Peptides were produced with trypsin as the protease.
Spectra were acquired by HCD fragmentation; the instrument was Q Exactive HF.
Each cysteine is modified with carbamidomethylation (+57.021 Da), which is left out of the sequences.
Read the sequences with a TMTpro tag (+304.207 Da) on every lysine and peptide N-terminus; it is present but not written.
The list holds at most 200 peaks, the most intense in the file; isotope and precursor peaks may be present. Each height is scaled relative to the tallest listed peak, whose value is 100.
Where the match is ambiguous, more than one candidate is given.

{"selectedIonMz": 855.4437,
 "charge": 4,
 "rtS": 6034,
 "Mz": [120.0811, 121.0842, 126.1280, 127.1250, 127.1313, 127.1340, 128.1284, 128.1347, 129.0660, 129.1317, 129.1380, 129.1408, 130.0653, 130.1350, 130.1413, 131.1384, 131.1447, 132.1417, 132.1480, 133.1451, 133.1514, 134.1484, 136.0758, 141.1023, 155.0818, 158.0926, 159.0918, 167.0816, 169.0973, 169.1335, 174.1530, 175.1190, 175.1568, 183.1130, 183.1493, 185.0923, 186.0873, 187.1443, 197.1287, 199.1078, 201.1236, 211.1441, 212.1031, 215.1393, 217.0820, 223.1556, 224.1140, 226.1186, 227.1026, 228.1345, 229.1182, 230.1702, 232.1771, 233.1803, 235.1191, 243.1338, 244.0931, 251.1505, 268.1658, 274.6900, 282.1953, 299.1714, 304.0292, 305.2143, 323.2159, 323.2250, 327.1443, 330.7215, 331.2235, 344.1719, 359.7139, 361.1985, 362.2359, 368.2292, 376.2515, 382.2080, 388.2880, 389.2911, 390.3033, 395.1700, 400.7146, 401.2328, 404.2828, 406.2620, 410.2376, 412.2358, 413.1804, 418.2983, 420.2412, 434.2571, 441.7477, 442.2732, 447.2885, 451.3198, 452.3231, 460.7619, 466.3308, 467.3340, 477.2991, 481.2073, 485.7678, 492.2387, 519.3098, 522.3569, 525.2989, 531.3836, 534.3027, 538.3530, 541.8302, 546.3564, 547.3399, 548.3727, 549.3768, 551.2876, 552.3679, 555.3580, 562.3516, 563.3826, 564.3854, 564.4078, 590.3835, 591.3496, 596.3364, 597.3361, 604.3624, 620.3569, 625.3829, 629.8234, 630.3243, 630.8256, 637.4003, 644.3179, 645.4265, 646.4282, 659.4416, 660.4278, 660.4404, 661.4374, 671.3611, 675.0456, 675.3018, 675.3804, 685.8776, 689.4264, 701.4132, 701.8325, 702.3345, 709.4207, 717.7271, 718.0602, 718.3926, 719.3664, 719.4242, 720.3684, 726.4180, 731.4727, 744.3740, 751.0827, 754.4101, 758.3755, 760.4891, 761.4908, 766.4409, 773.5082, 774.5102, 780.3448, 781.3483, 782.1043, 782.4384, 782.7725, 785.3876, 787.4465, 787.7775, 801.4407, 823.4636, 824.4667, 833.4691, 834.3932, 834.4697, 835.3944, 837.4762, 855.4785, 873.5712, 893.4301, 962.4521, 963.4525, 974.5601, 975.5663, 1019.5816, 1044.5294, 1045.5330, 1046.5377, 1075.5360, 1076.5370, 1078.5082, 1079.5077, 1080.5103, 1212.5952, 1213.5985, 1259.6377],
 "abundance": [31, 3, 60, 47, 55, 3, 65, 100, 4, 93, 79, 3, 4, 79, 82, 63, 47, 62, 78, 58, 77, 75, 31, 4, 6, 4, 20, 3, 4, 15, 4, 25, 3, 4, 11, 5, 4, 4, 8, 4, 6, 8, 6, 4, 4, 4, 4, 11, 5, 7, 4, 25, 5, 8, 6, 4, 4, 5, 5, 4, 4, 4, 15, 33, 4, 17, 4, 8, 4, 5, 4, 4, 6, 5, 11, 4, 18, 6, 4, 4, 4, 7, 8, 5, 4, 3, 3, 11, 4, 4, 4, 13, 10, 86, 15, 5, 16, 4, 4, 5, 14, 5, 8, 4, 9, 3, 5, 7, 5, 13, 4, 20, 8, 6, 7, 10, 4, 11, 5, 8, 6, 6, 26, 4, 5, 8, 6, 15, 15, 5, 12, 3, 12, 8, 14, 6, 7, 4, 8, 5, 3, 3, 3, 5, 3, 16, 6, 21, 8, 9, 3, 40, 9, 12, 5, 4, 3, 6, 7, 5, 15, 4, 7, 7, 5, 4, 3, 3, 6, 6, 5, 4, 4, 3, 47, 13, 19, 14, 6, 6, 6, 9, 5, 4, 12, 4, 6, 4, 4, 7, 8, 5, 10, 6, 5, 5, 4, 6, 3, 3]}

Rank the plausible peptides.
1) VDTVNHMADDLINSGHSDAATIAEWK - 0.90

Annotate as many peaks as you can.
ion	m/z
tag reporter	126.1280
tag reporter	127.1250
tag reporter	127.1313
tag reporter	127.1340
tag reporter	128.1284
tag reporter	128.1347
tag reporter	129.1317
tag reporter	129.1380
tag reporter	129.1408
tag reporter	130.1350
tag reporter	130.1413
tag reporter	131.1384
tag reporter	131.1447
tag reporter	132.1417
tag reporter	132.1480
tag reporter	133.1451
tag reporter	133.1514
tag reporter	134.1484
immonium W	159.0918
tag ion	305.2143
b1	404.2828
y4-H2O++	410.2376
y1	451.3198
y1 iso1	452.3231
b6++	485.7678
b2	519.3098
b7++	551.2876
b3	620.3569
y2	637.4003
b9++	644.3179
b4-H2O	701.4132
b10++	701.8325
b10++ iso1	702.3345
b4	719.4242
b11++	758.3755
y3	766.4409
b5	833.4691
b5 iso1	834.4697
y4	837.4762

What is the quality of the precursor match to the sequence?
Compared with the calculated m/z (855.4353), the error amounts to +9.8 ppm.

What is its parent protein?
Spectrin beta chain (Sptbn1, A6JQC5), residues 1755 to 1780.

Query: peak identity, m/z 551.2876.
Peak at m/z 551.2876, assigned b7++: the first 7 residues (VDTVNHM), charge 2+.